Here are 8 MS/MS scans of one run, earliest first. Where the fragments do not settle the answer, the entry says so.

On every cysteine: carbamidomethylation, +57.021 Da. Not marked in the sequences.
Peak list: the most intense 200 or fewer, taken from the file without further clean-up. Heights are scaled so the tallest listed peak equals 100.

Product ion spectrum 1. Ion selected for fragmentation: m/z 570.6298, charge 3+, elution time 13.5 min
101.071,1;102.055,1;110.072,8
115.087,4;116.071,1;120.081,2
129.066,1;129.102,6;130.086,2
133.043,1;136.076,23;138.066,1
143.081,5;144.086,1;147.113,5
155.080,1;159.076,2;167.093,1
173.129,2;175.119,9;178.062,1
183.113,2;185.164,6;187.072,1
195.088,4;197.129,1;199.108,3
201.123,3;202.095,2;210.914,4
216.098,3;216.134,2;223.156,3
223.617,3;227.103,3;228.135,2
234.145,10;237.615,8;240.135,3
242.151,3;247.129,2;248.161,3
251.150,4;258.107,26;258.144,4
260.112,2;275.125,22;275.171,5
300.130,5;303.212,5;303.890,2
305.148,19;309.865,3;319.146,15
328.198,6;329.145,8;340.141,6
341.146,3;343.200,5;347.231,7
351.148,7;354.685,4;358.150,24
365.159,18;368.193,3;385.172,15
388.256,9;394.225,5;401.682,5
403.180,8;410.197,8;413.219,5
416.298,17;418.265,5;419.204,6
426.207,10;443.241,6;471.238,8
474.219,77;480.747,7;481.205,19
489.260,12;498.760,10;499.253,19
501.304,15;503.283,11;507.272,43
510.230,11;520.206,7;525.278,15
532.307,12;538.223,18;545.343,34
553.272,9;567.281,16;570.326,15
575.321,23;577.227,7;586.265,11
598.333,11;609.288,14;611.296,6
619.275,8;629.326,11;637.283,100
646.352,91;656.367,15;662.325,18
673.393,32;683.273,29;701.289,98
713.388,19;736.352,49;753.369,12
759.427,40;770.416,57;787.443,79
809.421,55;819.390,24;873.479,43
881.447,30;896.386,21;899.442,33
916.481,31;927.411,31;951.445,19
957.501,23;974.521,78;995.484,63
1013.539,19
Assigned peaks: none
Top hit: unassigned

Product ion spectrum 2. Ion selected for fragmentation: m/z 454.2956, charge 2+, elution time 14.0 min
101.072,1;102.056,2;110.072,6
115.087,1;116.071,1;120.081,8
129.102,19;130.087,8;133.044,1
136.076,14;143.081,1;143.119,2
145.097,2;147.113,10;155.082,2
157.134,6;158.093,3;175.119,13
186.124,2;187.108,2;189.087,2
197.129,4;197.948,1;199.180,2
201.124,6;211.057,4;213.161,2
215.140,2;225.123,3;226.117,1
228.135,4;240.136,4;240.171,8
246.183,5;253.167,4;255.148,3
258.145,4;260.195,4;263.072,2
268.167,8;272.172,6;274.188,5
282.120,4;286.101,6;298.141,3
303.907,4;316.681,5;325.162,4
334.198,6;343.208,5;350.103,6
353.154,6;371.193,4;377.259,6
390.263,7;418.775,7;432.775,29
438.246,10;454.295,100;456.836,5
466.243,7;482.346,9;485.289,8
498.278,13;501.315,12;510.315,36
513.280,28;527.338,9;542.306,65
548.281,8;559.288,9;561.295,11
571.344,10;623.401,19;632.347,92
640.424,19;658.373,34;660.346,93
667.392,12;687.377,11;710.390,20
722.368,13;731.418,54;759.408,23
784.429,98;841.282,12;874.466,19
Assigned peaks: none
Top hit: unassigned

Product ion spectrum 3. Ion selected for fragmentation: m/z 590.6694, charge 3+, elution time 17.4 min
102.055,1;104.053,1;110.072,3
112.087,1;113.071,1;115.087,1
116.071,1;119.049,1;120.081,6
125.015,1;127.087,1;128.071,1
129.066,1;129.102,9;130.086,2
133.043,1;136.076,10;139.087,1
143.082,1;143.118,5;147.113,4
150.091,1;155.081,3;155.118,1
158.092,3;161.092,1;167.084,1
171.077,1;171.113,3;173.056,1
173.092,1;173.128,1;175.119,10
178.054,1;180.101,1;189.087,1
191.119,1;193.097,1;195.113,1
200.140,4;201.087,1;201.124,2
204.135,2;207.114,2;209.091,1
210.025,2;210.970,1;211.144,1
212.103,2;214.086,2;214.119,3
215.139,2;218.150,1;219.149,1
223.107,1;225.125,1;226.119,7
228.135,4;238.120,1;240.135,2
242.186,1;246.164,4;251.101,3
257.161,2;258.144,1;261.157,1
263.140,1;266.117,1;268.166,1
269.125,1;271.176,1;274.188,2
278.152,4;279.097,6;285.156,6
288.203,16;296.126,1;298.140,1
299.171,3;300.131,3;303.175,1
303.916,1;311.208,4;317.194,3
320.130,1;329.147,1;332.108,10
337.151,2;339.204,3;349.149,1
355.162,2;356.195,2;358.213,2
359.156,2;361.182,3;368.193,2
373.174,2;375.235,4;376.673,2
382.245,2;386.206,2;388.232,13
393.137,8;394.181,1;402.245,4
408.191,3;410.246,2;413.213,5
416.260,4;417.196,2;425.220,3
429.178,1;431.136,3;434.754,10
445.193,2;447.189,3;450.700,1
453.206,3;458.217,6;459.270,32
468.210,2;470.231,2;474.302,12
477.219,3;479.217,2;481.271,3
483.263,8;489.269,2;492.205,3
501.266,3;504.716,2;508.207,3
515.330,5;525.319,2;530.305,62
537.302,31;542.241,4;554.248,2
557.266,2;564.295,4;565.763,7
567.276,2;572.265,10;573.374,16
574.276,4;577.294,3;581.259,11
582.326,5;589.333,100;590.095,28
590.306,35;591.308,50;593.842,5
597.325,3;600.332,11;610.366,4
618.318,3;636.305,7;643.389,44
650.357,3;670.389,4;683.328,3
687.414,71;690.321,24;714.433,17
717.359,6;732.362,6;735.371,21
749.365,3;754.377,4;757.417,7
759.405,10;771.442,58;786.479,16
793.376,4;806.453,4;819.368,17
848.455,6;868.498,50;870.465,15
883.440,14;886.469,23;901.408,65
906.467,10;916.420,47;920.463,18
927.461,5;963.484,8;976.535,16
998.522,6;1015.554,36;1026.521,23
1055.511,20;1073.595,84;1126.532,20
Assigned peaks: none
Top hit: none found
Seems to contain ions of: YDNVNVVTVR, charge 2, m/z 589.81; its peaks: y1 175.119, y2 274.188, b2 279.097, y3 375.235, b3 393.137, y4 474.302, b4 492.205, y5 573.374, y6 687.414, y7 786.479, y9 1015.554

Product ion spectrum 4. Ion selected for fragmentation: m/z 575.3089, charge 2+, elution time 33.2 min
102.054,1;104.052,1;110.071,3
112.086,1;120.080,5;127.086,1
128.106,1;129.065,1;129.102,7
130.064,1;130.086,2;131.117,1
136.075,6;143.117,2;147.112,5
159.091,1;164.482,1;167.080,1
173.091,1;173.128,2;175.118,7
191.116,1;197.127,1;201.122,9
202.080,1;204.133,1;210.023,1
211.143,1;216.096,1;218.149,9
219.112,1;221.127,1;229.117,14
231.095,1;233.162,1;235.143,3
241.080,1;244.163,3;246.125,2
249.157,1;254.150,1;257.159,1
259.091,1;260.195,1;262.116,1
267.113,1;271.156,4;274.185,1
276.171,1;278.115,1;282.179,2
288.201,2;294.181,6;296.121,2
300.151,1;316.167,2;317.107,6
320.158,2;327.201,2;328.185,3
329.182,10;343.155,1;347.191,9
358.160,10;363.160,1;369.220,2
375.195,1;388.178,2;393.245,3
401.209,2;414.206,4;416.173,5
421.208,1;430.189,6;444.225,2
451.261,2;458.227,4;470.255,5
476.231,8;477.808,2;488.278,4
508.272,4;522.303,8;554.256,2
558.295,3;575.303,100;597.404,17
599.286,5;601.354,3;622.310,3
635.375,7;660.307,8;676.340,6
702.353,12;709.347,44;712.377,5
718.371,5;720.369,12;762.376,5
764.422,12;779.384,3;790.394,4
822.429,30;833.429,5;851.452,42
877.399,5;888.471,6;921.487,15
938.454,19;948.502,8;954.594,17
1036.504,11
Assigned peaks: none
Top hit: not identified

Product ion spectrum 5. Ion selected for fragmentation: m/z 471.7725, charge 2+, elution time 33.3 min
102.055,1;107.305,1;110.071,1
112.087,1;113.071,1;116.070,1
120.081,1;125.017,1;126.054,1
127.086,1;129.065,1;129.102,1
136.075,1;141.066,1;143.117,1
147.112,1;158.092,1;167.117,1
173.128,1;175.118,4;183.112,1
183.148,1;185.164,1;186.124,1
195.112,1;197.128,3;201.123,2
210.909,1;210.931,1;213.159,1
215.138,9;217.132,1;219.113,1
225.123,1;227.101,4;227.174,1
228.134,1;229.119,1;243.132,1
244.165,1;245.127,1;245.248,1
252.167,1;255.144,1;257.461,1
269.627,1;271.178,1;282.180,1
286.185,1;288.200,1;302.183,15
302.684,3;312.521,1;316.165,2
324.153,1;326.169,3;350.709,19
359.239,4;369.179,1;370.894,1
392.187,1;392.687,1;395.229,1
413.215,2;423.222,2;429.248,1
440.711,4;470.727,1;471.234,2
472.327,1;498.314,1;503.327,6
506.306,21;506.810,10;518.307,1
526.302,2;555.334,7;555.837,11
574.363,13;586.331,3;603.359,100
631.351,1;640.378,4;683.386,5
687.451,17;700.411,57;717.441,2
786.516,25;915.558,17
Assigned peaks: none
Top hit: no confident match

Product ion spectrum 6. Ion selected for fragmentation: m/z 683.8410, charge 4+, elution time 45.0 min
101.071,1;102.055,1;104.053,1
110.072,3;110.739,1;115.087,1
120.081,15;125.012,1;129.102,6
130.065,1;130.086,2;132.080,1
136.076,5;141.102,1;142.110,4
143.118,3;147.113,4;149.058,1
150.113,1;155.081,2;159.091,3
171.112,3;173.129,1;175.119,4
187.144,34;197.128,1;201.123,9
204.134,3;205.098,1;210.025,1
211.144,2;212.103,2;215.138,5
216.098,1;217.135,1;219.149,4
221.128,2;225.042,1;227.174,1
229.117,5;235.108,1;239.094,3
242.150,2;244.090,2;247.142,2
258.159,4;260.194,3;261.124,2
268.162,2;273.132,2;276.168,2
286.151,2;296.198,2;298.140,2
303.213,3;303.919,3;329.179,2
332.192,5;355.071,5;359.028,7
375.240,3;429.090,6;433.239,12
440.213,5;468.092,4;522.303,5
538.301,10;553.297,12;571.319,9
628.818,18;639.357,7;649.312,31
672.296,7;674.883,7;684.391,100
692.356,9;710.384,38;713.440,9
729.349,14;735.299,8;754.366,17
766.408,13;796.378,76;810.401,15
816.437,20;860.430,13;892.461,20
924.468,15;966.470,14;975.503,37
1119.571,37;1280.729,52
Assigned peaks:
147.113 → y1 +K
260.194 → y2 +L
1119.571 → y9
628.818 → y10^2 +H
810.401 → y13^2 +ISY
924.468 → y15^2 +EV
754.366 → y19^3
286.151 → b2 +WV
672.296 → b6
129.102 → y1-H2O
130.086 → y1-NH3
258.159 → a2
102.055 → immonium E
104.053 → immonium M
110.072 → immonium H
136.076 → immonium Y
159.091 → immonium W
Top hit: WVEGAENVEVISYHDLTVYHMLK (prob. 70%)

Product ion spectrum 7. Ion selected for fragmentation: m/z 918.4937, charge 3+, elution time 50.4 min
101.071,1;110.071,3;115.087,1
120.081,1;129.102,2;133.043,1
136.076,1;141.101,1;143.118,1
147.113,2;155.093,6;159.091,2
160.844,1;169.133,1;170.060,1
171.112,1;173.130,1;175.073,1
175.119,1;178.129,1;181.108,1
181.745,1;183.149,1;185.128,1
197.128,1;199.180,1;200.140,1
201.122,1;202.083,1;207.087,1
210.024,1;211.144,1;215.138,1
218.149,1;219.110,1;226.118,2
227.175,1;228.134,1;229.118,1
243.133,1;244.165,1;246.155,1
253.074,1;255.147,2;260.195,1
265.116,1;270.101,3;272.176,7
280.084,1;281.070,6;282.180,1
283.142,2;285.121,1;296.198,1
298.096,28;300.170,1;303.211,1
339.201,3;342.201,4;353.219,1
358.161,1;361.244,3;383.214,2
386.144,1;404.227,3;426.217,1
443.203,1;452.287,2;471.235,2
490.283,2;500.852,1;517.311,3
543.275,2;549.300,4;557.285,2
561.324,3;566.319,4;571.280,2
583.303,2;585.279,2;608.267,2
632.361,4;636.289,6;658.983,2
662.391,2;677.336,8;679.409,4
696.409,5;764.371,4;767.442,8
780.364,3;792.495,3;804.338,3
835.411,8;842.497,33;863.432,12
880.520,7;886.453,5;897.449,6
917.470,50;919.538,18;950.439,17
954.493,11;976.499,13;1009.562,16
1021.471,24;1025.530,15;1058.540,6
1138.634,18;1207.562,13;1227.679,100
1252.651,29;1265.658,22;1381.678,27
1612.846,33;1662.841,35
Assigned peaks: none
Top hit: none found

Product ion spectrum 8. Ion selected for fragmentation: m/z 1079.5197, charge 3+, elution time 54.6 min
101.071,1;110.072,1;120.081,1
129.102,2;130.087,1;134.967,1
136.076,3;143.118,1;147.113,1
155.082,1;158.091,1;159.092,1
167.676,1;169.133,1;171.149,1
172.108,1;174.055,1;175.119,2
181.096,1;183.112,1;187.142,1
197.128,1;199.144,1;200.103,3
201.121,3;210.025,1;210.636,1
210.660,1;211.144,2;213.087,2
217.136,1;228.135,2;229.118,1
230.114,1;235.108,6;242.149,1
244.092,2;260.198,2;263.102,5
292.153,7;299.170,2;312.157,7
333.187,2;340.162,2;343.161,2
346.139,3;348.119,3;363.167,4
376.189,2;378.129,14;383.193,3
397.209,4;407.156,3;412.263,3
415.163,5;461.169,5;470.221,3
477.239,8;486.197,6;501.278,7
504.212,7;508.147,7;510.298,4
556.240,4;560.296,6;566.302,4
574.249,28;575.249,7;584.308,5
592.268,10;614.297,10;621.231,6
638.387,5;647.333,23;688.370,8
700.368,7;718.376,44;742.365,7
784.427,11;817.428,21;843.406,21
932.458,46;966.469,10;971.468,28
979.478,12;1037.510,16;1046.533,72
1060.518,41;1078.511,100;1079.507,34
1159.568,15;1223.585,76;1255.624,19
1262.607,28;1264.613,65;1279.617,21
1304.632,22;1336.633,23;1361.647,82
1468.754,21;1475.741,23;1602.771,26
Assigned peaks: none
Top hit: unassigned

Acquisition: The sample derives from Polytomella sp. SAG 198.80. The protein sample was treated with trypsin for digestion. Measured on Q Exactive HF.